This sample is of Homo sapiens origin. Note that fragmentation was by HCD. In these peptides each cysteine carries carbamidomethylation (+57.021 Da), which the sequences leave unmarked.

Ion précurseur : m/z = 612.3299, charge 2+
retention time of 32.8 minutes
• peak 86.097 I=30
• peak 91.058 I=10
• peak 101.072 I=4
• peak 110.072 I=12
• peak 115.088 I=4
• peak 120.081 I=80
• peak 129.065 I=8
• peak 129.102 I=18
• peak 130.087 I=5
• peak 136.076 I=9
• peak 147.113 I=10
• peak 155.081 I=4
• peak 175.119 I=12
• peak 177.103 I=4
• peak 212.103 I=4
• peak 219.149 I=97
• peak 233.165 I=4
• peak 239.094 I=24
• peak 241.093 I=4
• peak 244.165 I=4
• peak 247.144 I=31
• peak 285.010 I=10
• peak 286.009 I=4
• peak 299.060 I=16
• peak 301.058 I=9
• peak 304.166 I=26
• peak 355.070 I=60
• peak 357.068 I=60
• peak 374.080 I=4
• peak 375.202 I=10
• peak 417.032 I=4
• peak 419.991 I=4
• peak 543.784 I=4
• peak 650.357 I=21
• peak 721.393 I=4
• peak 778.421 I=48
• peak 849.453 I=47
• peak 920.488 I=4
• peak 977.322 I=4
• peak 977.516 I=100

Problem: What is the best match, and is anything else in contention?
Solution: FVGAAGASQLFR (confidence 0.99)

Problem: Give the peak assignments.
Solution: {"977.516": "y10", "219.149": "a2", "120.081": "immonium F", "778.421": "y7", "849.453": "y8", "247.144": "b2", "86.097": "immonium L/I", "304.166": "b3", "650.357": "y5", "175.119": "y1", "375.202": "b4", "129.065": "internal GA", "920.488": "y9", "101.072": "immonium Q", "721.393": "y6"}

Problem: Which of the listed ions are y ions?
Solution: y1, y5, y6, y7, y8, y9 and y10.

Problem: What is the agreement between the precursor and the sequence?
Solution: The computed m/z is 612.3302; the error is therefore -0.5 ppm.